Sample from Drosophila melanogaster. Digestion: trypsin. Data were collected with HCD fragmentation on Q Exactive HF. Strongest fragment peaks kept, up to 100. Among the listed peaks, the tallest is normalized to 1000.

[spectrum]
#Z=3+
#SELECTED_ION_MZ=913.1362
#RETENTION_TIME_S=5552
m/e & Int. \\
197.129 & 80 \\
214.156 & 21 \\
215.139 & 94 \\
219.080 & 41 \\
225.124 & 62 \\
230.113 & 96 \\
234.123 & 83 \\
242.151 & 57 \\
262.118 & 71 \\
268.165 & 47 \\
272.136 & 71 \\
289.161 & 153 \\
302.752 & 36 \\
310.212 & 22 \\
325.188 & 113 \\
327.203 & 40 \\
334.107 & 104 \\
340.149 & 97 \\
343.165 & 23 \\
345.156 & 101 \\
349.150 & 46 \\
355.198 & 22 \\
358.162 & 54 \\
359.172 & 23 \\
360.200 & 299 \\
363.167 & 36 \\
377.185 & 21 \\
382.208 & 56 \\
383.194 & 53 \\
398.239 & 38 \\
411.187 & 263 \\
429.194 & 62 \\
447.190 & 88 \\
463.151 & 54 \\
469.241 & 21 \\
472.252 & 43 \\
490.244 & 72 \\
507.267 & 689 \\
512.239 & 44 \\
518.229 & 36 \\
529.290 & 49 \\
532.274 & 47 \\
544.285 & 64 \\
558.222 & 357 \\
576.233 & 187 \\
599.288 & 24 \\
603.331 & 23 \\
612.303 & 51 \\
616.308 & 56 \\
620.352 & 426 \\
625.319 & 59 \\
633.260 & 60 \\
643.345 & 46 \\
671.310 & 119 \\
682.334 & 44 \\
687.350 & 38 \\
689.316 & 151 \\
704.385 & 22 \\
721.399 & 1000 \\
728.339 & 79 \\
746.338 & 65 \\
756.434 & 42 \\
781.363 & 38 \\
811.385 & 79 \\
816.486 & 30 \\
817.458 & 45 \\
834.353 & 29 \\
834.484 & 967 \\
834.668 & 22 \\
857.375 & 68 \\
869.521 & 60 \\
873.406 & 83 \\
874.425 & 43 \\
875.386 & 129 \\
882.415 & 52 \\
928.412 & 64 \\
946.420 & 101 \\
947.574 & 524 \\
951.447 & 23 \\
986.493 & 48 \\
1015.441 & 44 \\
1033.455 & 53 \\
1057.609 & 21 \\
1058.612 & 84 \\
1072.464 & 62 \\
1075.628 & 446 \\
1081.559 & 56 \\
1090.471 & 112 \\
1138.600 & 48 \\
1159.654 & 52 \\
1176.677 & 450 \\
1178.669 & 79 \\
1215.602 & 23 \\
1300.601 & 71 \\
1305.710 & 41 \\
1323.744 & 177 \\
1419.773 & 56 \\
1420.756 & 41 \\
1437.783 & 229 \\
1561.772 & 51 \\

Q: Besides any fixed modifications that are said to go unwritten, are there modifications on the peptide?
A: Yes, specifically oxidation on M5.

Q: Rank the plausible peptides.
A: ELDAM(ox)LGEASGPINFTQLLTLFANR - high

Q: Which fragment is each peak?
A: {"int(QL-CO)": 214.16, "a2": 215.14, "int(AM(ox))": 219.08, "b2-H2O": 225.12, "int(TQ)": 230.11, "int(NF-CO)": 234.12, "int(QL)": 242.15, "int(NF)": 262.12, "int(GPI)": 268.17, "y2-NH3": 272.14, "y2": 289.16, "int(PIN)": 325.19, "int(DAM(ox))": 334.11, "b3-H2O": 340.15, "int(NFT-H2O)": 345.16, "int(SGPI)": 355.20, "b3": 358.16, "int(FTQ-H2O)": 359.17, "y3": 360.20, "int(NFT)": 363.17, "int(FTQ)": 377.19, "int(GPIN)": 382.21, "b4-H2O": 411.19, "b4": 429.19, "int(LDAM(ox))": 447.19, "int(PINF)": 472.25, "y4-NH3": 490.24, "y4": 507.27, "b5-CH4SO": 512.24, "b5-H2O": 558.22, "b5": 576.23, "y5-NH3": 603.33, "y5": 620.35, "b6-CH4SO": 625.32, "b6-H2O": 671.31, "b6": 689.32, "y6": 721.40, "b7-H2O": 728.34, "b7": 746.34, "b8-CH4SO": 811.39, "y7-NH3": 817.46, "y7": 834.48, "b8-H2O": 857.38, "b8": 875.39, "b9-CH4SO": 882.42, "b9-H2O": 928.41, "b9": 946.42, "y8": 947.57, "b10-H2O": 1015.44, "b10": 1033.46, "y9-H2O": 1057.61, "y9-NH3": 1058.61, "b11-H2O": 1072.46, "y9": 1075.63, "b11": 1090.47, "y10-NH3": 1159.65, "y10": 1176.68, "b13": 1300.60, "y11": 1323.74, "y12-H2O": 1419.77, "y12-NH3": 1420.76, "y12": 1437.78}

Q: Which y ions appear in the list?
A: y2, y3, y4, y5, y6, y7, y8, y9, y10, y11 and y12.

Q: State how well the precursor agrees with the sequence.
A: The error is +2.7 ppm relative to the theoretical m/z of 913.1337.

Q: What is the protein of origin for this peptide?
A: Myosin regulatory light chain 2 (Mlc2, P18432), residues 115 to 139 (not unique: other genes encoding it, 1).